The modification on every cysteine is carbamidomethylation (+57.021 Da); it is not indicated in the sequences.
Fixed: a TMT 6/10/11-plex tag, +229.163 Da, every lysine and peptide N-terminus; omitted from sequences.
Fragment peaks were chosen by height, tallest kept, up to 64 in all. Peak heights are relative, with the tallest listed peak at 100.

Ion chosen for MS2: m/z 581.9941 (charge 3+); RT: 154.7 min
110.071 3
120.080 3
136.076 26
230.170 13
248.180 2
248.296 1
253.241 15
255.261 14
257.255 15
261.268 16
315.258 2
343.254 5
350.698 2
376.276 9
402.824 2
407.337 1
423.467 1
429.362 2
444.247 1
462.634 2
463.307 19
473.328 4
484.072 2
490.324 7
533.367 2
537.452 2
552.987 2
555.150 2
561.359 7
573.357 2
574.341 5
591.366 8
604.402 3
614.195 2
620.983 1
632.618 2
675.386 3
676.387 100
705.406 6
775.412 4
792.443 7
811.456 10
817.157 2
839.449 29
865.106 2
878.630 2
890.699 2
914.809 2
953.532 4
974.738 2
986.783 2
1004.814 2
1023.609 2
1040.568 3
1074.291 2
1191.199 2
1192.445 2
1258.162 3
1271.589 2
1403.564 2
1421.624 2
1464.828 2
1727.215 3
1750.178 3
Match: LFADYLSNQSK, probability 0.99
Modified residues: only the fixed ones
Chemical formula: C74[13C]8H128N16[15N]2O23
Monoisotopic mass: 1742.9609 Da
Error: -0.2 ppm
Matched intensity: 64%
Bond coverage: 10 of 10
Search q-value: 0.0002
Source protein: Coatomer subunit epsilon (MGAL_10B038110, A0A8B6C541)
Protein positions: 76-86
Species: Mytilus galloprovincialis
Peak annotations: 376.28 = y1; 463.31 = y2; 591.37 = y3; 705.41 = y4; 792.44 = y5; 343.25 = b1; 490.32 = b2; 561.36 = b3; 676.39 = b4; 839.45 = b5; 573.36 = y3-H2O; 574.34 = y3-NH3; 775.41 = y5-NH3; 315.26 = a1; 533.37 = a3; 811.46 = a5; 120.08 = immonium F; 136.08 = immonium Y; 230.17 = intact tag

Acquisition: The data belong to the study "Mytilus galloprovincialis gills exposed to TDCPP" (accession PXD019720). The sample was obtained from Mytilus galloprovincialis. Sample details: run type: fraction series; material: gills; mixed conditions: control, solvent control (acetone) and TDCPP 10 µg/L at 7 and 28 days; extract: high pH reversed-phase peptide fraction; fraction: fraction 7. Cleaved with trypsin. Measurements were performed with LTQ Orbitrap Elite as the instrument.